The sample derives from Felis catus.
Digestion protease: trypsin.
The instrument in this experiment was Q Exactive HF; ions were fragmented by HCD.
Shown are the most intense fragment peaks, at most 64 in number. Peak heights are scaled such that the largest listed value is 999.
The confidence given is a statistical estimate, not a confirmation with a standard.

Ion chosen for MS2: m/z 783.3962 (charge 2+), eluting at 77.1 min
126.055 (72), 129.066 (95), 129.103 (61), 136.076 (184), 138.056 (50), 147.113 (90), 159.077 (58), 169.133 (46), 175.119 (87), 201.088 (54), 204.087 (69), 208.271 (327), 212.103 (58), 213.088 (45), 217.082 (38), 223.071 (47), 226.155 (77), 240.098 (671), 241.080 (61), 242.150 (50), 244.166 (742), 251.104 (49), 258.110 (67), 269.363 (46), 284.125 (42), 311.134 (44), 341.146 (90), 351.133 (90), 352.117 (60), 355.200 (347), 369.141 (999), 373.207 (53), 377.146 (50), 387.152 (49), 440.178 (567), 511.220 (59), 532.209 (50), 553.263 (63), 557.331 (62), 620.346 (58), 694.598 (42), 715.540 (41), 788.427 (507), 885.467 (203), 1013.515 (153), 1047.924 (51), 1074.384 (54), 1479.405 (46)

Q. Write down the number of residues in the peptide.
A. Residue count: 14.

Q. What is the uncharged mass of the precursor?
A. The expression (m/z − 1.00728) × 2 evaluates to 1564.778 Da.

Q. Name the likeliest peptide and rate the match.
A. [Gln->pyro-Glu]-QQEALQEQAALEPK
Reliability: 0.99

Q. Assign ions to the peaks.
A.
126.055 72 n/a
129.066 95 n/a
129.103 61 y1-18
136.076 184 n/a
138.056 50 n/a
147.113 90 y1
159.077 58 n/a
169.133 46 n/a
175.119 87 n/a
201.088 54 internal-EA
204.087 69 n/a
208.271 327 n/a
212.103 58 a2
213.088 45 n/a
217.082 38 n/a
223.071 47 b2-17
226.155 77 y2-18
240.098 671 b2
241.080 61 n/a
242.150 50 internal-LQ
244.166 742 y2
251.104 49 n/a
258.110 67 internal-QE
269.363 46 n/a
284.125 42 n/a
311.134 44 n/a
341.146 90 a3
351.133 90 b3-18
352.117 60 b3-17
355.200 347 y3-18
369.141 999 b3
373.207 53 y3
377.146 50 n/a
387.152 49 n/a
440.178 567 b4
511.220 59 n/a
532.209 50 n/a
553.263 63 b5
557.331 62 y5
620.346 58 n/a
694.598 42 n/a
715.540 41 n/a
788.427 507 n/a
885.467 203 y8
1013.515 153 y9
1047.924 51 n/a
1074.384 54 n/a
1479.405 46 n/a

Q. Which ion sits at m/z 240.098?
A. m/z 240.098: b2, the first 2 residues (QQ), charge 1+.